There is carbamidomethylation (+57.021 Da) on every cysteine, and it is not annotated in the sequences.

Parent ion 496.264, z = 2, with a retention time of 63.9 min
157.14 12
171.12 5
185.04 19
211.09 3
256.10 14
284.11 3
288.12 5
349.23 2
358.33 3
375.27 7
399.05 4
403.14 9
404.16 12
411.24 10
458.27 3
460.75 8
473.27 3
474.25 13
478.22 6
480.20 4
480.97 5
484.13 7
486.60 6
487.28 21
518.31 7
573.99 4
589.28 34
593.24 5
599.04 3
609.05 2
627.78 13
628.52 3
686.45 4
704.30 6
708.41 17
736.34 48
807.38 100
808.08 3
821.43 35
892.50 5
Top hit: ALAFDGEIR
How sure: 99%
Modifications: none
Bonds covered: 6 of 8
Organism: Staphylococcus aureus
Observed mass: 990.513 Da
Order taken from the database: G6-E7, I8-R9
Peaks accounted for: 807.38 is y7; 736.34 is y6; 589.28 is y5; 487.28 is parent-H2O^2; 185.04 is b2; 256.10 is b3; 474.25 is y4; 404.16 is y7^2; 157.14 is a2; 403.14 is b4; 460.75 is y8^2; 518.31 is b5; 375.27 is a4; 704.30 is b7; 288.12 is y2

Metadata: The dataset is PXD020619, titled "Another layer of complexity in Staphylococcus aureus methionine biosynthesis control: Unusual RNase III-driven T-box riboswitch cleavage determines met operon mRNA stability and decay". Sample origin: Staphylococcus aureus subsp. aureus str. Newman. Experimental condition: strain: Newman; material: cells; medium: chemically defined medium without methionine; treatment: methionine addition after methionine deprivation; dose: 10 mM methionine; time: 60 min after methionine addition; method: Orbitrap Elite, label-free. Proteins were proteolysed with trypsin. Ions fragmented via CID. Low-resolution MS/MS; allow 0.5 m/z on fragment masses.